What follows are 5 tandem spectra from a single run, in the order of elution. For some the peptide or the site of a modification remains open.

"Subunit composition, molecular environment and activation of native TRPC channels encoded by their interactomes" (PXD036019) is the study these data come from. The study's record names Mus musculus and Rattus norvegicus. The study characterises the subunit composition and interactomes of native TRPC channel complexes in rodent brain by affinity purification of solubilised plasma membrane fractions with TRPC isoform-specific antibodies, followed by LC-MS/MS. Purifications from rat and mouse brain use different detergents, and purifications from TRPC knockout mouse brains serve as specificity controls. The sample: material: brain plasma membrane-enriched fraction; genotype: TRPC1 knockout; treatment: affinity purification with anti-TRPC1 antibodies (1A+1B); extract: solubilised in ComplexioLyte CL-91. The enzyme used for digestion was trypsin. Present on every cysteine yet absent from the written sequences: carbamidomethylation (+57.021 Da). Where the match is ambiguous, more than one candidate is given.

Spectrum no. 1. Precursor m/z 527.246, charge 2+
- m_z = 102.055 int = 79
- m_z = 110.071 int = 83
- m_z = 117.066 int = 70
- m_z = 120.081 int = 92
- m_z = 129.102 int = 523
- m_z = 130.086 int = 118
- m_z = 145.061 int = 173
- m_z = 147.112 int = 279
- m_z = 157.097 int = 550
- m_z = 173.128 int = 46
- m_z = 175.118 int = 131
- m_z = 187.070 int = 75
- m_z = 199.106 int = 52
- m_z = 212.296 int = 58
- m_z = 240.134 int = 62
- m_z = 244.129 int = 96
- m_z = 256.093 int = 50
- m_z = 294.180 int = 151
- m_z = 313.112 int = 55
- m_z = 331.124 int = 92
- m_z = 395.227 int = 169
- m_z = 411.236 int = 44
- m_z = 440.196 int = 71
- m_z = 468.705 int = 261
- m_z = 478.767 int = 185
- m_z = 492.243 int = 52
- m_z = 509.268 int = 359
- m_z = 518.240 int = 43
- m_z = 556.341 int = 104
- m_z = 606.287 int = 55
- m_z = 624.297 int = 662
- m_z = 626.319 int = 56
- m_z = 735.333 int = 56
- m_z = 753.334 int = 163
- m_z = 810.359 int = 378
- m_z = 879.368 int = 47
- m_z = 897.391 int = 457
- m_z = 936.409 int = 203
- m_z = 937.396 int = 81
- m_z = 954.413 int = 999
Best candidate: VGSGEN[Deamidated]NTFK
Confidence: 0.85
Other candidates: VGSGENN[Deamidated]TFK 0.10
The fragments leave the site open.
Intensity explained: 86% | Precursor neutral mass: 1052.477 Da | Order taken from the database: none
Interpreted peaks under the best match:
- m_z = 102.055 int = 79 label = immonium E
- m_z = 110.071 int = 83 label = n/a
- m_z = 117.066 int = 70 label = GS-CO internal
- m_z = 120.081 int = 92 label = immonium F
- m_z = 129.102 int = 523 label = a2
- m_z = 130.086 int = 118 label = y1-NH3
- m_z = 145.061 int = 173 label = GS internal
- m_z = 147.112 int = 279 label = y1
- m_z = 157.097 int = 550 label = b2
- m_z = 173.128 int = 46 label = n/a
- m_z = 175.118 int = 131 label = n/a
- m_z = 187.070 int = 75 label = GE internal
- m_z = 199.106 int = 52 label = n/a
- m_z = 212.296 int = 58 label = n/a
- m_z = 240.134 int = 62 label = n/a
- m_z = 244.129 int = 96 label = b3
- m_z = 256.093 int = 50 label = n/a
- m_z = 294.180 int = 151 label = y2
- m_z = 313.112 int = 55 label = N[Deamidated]NT-H2O internal
- m_z = 331.124 int = 92 label = N[Deamidated]NT internal
- m_z = 395.227 int = 169 label = y3
- m_z = 411.236 int = 44 label = n/a
- m_z = 440.196 int = 71 label = y8-H2O++
- m_z = 468.705 int = 261 label = y9-H2O++
- m_z = 478.767 int = 185 label = n/a
- m_z = 492.243 int = 52 label = y4-NH3
- m_z = 509.268 int = 359 label = y4
- m_z = 518.240 int = 43 label = p-H2O++
- m_z = 556.341 int = 104 label = n/a
- m_z = 606.287 int = 55 label = y5-H2O
- m_z = 624.297 int = 662 label = y5
- m_z = 626.319 int = 56 label = n/a
- m_z = 735.333 int = 56 label = y6-H2O
- m_z = 753.334 int = 163 label = y6
- m_z = 810.359 int = 378 label = y7
- m_z = 879.368 int = 47 label = n/a
- m_z = 897.391 int = 457 label = y8
- m_z = 936.409 int = 203 label = y9-H2O
- m_z = 937.396 int = 81 label = n/a
- m_z = 954.413 int = 999 label = y9

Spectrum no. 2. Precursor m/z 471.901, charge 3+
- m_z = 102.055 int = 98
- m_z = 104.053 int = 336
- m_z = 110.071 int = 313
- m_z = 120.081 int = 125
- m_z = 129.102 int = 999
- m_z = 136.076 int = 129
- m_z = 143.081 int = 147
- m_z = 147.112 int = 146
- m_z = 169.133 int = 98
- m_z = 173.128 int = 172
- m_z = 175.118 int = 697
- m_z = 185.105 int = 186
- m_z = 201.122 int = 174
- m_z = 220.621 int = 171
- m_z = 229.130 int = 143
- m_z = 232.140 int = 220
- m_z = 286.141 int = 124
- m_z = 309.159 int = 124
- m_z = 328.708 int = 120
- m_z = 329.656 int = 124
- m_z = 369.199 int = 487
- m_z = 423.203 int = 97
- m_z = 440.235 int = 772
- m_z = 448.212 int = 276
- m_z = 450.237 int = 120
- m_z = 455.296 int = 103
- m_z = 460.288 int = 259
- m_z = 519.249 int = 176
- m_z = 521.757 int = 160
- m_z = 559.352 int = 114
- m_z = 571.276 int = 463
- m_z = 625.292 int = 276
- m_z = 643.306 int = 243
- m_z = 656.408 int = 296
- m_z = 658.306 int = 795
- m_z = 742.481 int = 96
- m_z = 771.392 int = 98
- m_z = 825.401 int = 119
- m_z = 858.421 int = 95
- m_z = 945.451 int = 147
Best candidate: [Formyl]-AGSKPSSLSMAHGR
Confidence: 0.80
Other candidates: AGS[Formyl]KPSSLSMAHGR 0.10
The fragments leave the site open.
From protein: Protein bassoon (Bsn, O88737) | Precursor neutral mass: 1412.681 Da
Interpreted peaks under the best match:
- m_z = 102.055 int = 98 label = n/a
- m_z = 104.053 int = 336 label = immonium M
- m_z = 110.071 int = 313 label = immonium H
- m_z = 120.081 int = 125 label = n/a
- m_z = 129.102 int = 999 label = n/a
- m_z = 136.076 int = 129 label = n/a
- m_z = 143.081 int = 147 label = n/a
- m_z = 147.112 int = 146 label = n/a
- m_z = 169.133 int = 98 label = n/a
- m_z = 173.128 int = 172 label = SL-CO internal
- m_z = 175.118 int = 697 label = y1
- m_z = 185.105 int = 186 label = y3++
- m_z = 201.122 int = 174 label = SL internal
- m_z = 220.621 int = 171 label = y4++
- m_z = 229.130 int = 143 label = n/a
- m_z = 232.140 int = 220 label = y2
- m_z = 286.141 int = 124 label = y5++
- m_z = 309.159 int = 124 label = n/a
- m_z = 328.708 int = 120 label = n/a
- m_z = 329.656 int = 124 label = y6++
- m_z = 369.199 int = 487 label = y3
- m_z = 423.203 int = 97 label = n/a
- m_z = 440.235 int = 772 label = y4
- m_z = 448.212 int = 276 label = n/a
- m_z = 450.237 int = 120 label = n/a
- m_z = 455.296 int = 103 label = n/a
- m_z = 460.288 int = 259 label = n/a
- m_z = 519.249 int = 176 label = n/a
- m_z = 521.757 int = 160 label = y10++
- m_z = 559.352 int = 114 label = n/a
- m_z = 571.276 int = 463 label = y5
- m_z = 625.292 int = 276 label = b7-H2O
- m_z = 643.306 int = 243 label = b7
- m_z = 656.408 int = 296 label = n/a
- m_z = 658.306 int = 795 label = y6
- m_z = 742.481 int = 96 label = n/a
- m_z = 771.392 int = 98 label = y7
- m_z = 825.401 int = 119 label = b9-H2O
- m_z = 858.421 int = 95 label = y8
- m_z = 945.451 int = 147 label = y9

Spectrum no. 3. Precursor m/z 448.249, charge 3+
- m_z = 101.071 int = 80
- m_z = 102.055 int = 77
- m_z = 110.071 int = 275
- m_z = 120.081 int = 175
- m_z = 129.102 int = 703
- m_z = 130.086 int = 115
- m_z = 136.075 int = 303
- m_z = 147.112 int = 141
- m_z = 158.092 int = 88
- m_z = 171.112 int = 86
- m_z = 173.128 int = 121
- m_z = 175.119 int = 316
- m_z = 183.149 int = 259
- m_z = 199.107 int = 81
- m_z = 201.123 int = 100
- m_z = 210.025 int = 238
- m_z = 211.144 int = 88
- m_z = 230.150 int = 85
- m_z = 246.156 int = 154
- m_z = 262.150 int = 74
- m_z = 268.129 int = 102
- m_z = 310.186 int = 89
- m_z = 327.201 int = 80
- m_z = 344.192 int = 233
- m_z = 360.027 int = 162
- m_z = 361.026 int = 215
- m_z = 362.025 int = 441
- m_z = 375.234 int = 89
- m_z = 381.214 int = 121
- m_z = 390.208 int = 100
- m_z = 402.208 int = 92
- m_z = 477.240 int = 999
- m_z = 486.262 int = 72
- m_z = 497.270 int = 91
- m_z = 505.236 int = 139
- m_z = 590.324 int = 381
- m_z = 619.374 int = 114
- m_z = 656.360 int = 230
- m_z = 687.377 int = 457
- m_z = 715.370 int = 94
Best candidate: TKPTS[Formyl]LPISQSR
Confidence: 0.45
Other candidates: TKPT[Formyl]SLPISQSR 0.30
The fragments leave the site open.
Precursor neutral mass: 1341.725 Da
Interpreted peaks under the best match:
- m_z = 101.071 int = 80 label = immonium Q
- m_z = 102.055 int = 77 label = n/a
- m_z = 110.071 int = 275 label = n/a
- m_z = 120.081 int = 175 label = n/a
- m_z = 129.102 int = 703 label = n/a
- m_z = 130.086 int = 115 label = n/a
- m_z = 136.075 int = 303 label = n/a
- m_z = 147.112 int = 141 label = n/a
- m_z = 158.092 int = 88 label = y1-NH3
- m_z = 171.112 int = 86 label = n/a
- m_z = 173.128 int = 121 label = n/a
- m_z = 175.119 int = 316 label = y1
- m_z = 183.149 int = 259 label = n/a
- m_z = 199.107 int = 81 label = n/a
- m_z = 201.123 int = 100 label = n/a
- m_z = 210.025 int = 238 label = n/a
- m_z = 211.144 int = 88 label = n/a
- m_z = 230.150 int = 85 label = b2
- m_z = 246.156 int = 154 label = n/a
- m_z = 262.150 int = 74 label = y2
- m_z = 268.129 int = 102 label = n/a
- m_z = 310.186 int = 89 label = n/a
- m_z = 327.201 int = 80 label = b3
- m_z = 344.192 int = 233 label = y6++
- m_z = 360.027 int = 162 label = n/a
- m_z = 361.026 int = 215 label = n/a
- m_z = 362.025 int = 441 label = n/a
- m_z = 375.234 int = 89 label = n/a
- m_z = 381.214 int = 121 label = n/a
- m_z = 390.208 int = 100 label = y3
- m_z = 402.208 int = 92 label = n/a
- m_z = 477.240 int = 999 label = y4
- m_z = 486.262 int = 72 label = n/a
- m_z = 497.270 int = 91 label = n/a
- m_z = 505.236 int = 139 label = n/a
- m_z = 590.324 int = 381 label = y5
- m_z = 619.374 int = 114 label = n/a
- m_z = 656.360 int = 230 label = b6
- m_z = 687.377 int = 457 label = y6
- m_z = 715.370 int = 94 label = n/a

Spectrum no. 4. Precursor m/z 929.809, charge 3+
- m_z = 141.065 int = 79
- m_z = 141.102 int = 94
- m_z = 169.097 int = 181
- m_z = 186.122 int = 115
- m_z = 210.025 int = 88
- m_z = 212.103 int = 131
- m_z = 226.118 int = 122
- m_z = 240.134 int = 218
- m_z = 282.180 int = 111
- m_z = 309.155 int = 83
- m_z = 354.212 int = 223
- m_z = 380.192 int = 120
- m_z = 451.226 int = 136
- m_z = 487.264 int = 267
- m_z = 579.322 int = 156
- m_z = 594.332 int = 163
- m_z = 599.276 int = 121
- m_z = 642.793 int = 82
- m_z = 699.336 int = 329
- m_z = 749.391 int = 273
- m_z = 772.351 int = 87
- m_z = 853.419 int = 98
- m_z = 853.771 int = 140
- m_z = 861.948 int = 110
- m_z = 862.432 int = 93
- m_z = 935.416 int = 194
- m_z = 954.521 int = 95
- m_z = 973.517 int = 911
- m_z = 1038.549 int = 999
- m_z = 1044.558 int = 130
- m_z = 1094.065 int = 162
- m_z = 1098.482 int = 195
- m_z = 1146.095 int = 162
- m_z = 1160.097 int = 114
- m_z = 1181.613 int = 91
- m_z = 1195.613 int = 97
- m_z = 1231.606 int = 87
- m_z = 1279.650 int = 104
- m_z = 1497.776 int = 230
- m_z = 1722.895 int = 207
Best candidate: GTAPAAS[Formyl]QPAGKPQPGPTTAPGPQPAGPPR
Confidence: 0.40
Precursor neutral mass: 2786.405 Da
Interpreted peaks:
- m_z = 141.065 int = 79 label = b2-H2O
- m_z = 141.102 int = 94 label = AP-CO internal
- m_z = 169.097 int = 181 label = AP internal
- m_z = 186.122 int = 115 label = GK internal
- m_z = 210.025 int = 88 label = n/a
- m_z = 212.103 int = 131 label = b3-H2O
- m_z = 226.118 int = 122 label = QP internal
- m_z = 240.134 int = 218 label = APA internal
- m_z = 282.180 int = 111 label = n/a
- m_z = 309.155 int = 83 label = b4-H2O
- m_z = 354.212 int = 223 label = KPQ internal
- m_z = 380.192 int = 120 label = b5-H2O
- m_z = 451.226 int = 136 label = b6-H2O
- m_z = 487.264 int = 267 label = y10++
- m_z = 579.322 int = 156 label = PAGKPQ internal
- m_z = 594.332 int = 163 label = y6
- m_z = 599.276 int = 121 label = n/a
- m_z = 642.793 int = 82 label = n/a
- m_z = 699.336 int = 329 label = n/a
- m_z = 749.391 int = 273 label = y16++
- m_z = 772.351 int = 87 label = n/a
- m_z = 853.419 int = 98 label = n/a
- m_z = 853.771 int = 140 label = n/a
- m_z = 861.948 int = 110 label = y18++
- m_z = 862.432 int = 93 label = n/a
- m_z = 935.416 int = 194 label = n/a
- m_z = 954.521 int = 95 label = y20++
- m_z = 973.517 int = 911 label = y10
- m_z = 1038.549 int = 999 label = y22++
- m_z = 1044.558 int = 130 label = y11
- m_z = 1094.065 int = 162 label = y23-NH3++
- m_z = 1098.482 int = 195 label = n/a
- m_z = 1146.095 int = 162 label = n/a
- m_z = 1160.097 int = 114 label = y24++
- m_z = 1181.613 int = 91 label = n/a
- m_z = 1195.613 int = 97 label = y25++
- m_z = 1231.606 int = 87 label = n/a
- m_z = 1279.650 int = 104 label = y27++
- m_z = 1497.776 int = 230 label = y16
- m_z = 1722.895 int = 207 label = y18

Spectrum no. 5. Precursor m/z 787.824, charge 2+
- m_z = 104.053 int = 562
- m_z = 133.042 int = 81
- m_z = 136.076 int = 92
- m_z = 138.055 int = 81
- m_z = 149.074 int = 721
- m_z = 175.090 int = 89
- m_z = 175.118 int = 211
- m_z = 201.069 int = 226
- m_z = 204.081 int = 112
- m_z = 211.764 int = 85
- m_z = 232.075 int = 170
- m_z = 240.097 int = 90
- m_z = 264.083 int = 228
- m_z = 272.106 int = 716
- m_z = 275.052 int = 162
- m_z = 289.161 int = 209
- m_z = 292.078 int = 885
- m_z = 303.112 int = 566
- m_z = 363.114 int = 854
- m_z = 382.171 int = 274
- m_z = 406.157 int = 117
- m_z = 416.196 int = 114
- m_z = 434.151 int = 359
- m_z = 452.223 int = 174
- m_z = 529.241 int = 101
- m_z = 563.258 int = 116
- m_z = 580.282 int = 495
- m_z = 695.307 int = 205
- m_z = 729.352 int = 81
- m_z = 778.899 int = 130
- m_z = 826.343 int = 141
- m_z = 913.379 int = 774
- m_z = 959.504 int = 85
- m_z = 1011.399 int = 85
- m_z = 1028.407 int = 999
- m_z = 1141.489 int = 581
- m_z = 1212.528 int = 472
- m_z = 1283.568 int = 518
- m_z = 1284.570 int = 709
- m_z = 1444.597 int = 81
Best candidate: MCAALN[Deamidated]SMDQYGGR
Confidence: 0.99
Intensity explained: 76% | Precursor neutral mass: 1573.633 Da | Order taken from the database: M1-C2
Interpreted peaks:
- m_z = 104.053 int = 562 label = immonium M
- m_z = 133.042 int = 81 label = immonium C(cam)
- m_z = 136.076 int = 92 label = immonium Y
- m_z = 138.055 int = 81 label = n/a
- m_z = 149.074 int = 721 label = n/a
- m_z = 175.090 int = 89 label = n/a
- m_z = 175.118 int = 211 label = y1
- m_z = 201.069 int = 226 label = n/a
- m_z = 204.081 int = 112 label = CA-CO internal
- m_z = 211.764 int = 85 label = n/a
- m_z = 232.075 int = 170 label = CA internal
- m_z = 240.097 int = 90 label = n/a
- m_z = 264.083 int = 228 label = a2
- m_z = 272.106 int = 716 label = n/a
- m_z = 275.052 int = 162 label = n/a
- m_z = 289.161 int = 209 label = y3
- m_z = 292.078 int = 885 label = b2
- m_z = 303.112 int = 566 label = CAA internal
- m_z = 363.114 int = 854 label = b3
- m_z = 382.171 int = 274 label = n/a
- m_z = 406.157 int = 117 label = a4
- m_z = 416.196 int = 114 label = CAAL internal
- m_z = 434.151 int = 359 label = b4
- m_z = 452.223 int = 174 label = y4
- m_z = 529.241 int = 101 label = n/a
- m_z = 563.258 int = 116 label = y5-NH3
- m_z = 580.282 int = 495 label = y5
- m_z = 695.307 int = 205 label = y6
- m_z = 729.352 int = 81 label = n/a
- m_z = 778.899 int = 130 label = n/a
- m_z = 826.343 int = 141 label = y7
- m_z = 913.379 int = 774 label = y8
- m_z = 959.504 int = 85 label = n/a
- m_z = 1011.399 int = 85 label = n/a
- m_z = 1028.407 int = 999 label = y9
- m_z = 1141.489 int = 581 label = y10
- m_z = 1212.528 int = 472 label = y11
- m_z = 1283.568 int = 518 label = y12
- m_z = 1284.570 int = 709 label = y12 isotope
- m_z = 1444.597 int = 81 label = n/a